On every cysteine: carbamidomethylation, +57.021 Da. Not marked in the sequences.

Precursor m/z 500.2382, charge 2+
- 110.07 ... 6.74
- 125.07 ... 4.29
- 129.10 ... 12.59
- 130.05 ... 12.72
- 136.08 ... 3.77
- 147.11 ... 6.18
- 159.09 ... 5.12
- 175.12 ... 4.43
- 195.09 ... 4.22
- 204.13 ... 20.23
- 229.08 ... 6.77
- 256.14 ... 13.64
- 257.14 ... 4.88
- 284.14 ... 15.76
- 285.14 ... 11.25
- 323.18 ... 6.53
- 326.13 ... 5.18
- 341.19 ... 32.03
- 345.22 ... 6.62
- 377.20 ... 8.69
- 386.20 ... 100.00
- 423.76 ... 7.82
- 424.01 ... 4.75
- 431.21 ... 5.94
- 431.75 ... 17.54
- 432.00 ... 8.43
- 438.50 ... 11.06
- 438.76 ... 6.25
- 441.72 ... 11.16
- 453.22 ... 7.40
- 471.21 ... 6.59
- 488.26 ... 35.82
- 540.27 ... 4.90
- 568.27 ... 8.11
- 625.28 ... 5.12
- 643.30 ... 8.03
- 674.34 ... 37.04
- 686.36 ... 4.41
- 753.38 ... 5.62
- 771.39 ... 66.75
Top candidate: [+42.0106]-GEPWFHGK
Confidence: high, 99%
Alternative assignments: none in contention
Mods: acetylation on the N-terminus; Formula: C48H62N12O12; Precursor error: +0.8 ppm; Share of listed intensity explained: 76%; Bond coverage: 6 of 7; Source protein: SHC-transforming protein 1 (SHC1, P29353); Species: Homo sapiens; Observed mass: 998.462 Da
Peak annotations:
m/z 110.07: imm. H
m/z 129.10: y1-H2O
m/z 147.11: y1
m/z 159.09: imm. W
m/z 195.09: int(HG)
m/z 204.13: y2
m/z 229.08: b2
m/z 256.14: int(PW-CO)
m/z 257.14: int(FH-CO)
m/z 284.14: int(PW)
m/z 285.14: int(FH)
m/z 323.18: y3-H2O
m/z 326.13: b3
m/z 341.19: y3
m/z 386.20: y6++
m/z 431.21: int(PWF)
m/z 441.72: y7-H2O++
m/z 471.21: int(WFH)
m/z 488.26: y4
m/z 568.27: int(PWFH)
m/z 674.34: y5
m/z 771.39: y6

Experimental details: The sample is from Homo sapiens. Enzyme used for proteolysis: trypsin. Which fragmentation method? HCD.